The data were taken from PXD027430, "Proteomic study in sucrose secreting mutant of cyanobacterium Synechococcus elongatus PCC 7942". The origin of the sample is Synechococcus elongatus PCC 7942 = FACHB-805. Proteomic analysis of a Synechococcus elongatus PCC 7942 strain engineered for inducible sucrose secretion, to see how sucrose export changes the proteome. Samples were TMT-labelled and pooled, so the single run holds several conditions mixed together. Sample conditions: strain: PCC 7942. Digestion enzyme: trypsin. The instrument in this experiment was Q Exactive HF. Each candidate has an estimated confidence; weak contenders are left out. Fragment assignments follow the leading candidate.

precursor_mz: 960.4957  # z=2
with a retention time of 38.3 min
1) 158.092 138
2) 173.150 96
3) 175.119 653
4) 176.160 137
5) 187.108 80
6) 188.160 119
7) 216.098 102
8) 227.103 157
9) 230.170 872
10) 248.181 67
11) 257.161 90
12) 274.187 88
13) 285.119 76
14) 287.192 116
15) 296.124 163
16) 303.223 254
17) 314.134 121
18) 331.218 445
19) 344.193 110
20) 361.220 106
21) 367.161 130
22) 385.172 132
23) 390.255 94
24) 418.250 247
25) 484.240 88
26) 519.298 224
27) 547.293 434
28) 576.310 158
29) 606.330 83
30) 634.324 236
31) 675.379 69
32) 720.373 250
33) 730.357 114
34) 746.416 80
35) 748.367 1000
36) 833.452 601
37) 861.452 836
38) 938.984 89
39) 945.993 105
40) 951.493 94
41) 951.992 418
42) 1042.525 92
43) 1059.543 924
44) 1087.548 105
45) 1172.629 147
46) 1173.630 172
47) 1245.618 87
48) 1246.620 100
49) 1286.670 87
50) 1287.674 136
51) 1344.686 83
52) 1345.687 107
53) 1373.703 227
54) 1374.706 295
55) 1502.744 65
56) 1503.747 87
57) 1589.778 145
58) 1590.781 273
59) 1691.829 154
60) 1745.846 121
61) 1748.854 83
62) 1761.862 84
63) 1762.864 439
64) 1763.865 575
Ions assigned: 175.119 = y(1); 274.187 = y(2); 361.220 = y(3); 576.310 = y(5); 675.379 = y(6); 746.416 = y(7); 833.452 = y(8); 1059.543 = y(10); 1172.629 = y(11); 1286.670 = y(12); 1373.703 = y(13); 1502.744 = y(14); 1589.778 = y(15); 331.218 = b(1); 418.250 = b(2); 547.293 = b(3); 634.324 = b(4); 748.367 = b(5); 861.452 = b(6); 1087.548 = b(8); 1245.618 = b(10); 1344.686 = b(11); 158.092 = y(1)-17; 257.161 = y(2)-17; 344.193 = y(3)-17; 1042.525 = y(10)-17; 730.357 = b(5)-18; 303.223 = a(1); 390.255 = a(2); 519.298 = a(3); 606.330 = a(4); 720.373 = a(5); 951.493 = p-18^2+; 951.992 = p-17^2+; 187.108 = int VS; 216.098 = int SQ; 227.103 = int PE; 296.124 = int PES-18; 314.134 = int PES; 385.172 = int PESA; 484.240 = int PESAV; 230.170 = tag ion; 1173.630 = y(11) 13C; 1246.620 = b(10) 13C; 1287.674 = y(12) 13C; 1345.687 = b(11) 13C; 1374.706 = y(13) 13C; 1503.747 = y(14) 13C; 1590.781 = y(15) 13C
Best candidate: [+229.1629]-TSESNLPESAVSQSVR
Assignment confidence: 0.99
Modifications: a TMT 6/10/11-plex tag on the N-terminus
Elemental formula: C76[13C]4H135N22[15N]O31
Theoretical neutral mass: 1918.9799 Da
Explained intensity: 83%
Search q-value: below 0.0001
Protein match: Cyanobacterial aminoacyl-tRNA synthetase CAAD domain-containing protein (Synpcc7942_1832, Q31M57)
Taxon: Synechococcus elongatus